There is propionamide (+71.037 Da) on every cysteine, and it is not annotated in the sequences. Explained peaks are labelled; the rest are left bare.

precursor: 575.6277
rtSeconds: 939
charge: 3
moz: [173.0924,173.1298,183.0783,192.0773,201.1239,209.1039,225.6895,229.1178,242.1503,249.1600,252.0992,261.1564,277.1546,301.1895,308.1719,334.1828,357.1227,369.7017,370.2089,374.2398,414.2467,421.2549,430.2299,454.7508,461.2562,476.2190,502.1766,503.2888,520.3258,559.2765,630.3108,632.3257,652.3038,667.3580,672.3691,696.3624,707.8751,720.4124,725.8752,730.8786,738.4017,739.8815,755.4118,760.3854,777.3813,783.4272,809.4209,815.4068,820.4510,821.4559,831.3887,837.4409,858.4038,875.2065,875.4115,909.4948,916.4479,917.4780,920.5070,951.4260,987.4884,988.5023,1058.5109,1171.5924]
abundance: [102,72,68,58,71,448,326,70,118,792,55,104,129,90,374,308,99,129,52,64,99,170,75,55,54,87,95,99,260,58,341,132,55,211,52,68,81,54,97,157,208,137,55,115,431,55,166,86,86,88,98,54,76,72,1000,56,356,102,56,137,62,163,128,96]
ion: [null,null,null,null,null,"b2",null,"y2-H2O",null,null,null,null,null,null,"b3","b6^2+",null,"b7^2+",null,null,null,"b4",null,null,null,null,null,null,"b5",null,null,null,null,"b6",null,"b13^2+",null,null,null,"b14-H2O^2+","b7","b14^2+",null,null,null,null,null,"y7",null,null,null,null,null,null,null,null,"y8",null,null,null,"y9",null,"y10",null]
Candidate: AHVIVM(+15.99)AATNRPNSID, probability 99%
PTMs: oxidation on M6
Calculated monoisotopic mass: 1723.8676 Da
Precursor error: -3.6 ppm
Bond coverage: 10 of 15
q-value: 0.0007
From protein: Transitional endoplasmic reticulum ATPase (Vcp, Q01853)
Residues: 339-354
Protein's organism: Mus musculus
Residues whose order the peaks leave open: A1-H2, N10-N13, I15-D16

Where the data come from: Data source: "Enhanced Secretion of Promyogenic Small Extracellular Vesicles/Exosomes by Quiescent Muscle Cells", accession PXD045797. The sample under study is from Mus musculus. Sample conditions: strain: C2C12A2 myoblast subclone; material: small extracellular vesicles (exosomes) from culture supernatant; extract: ultracentrifugation exosome pellet, SDS-PAGE in-gel trypsin digest. Proteolysis: trypsin. Spectra were recorded on Orbitrap Exploris 240 using HCD fragmentation.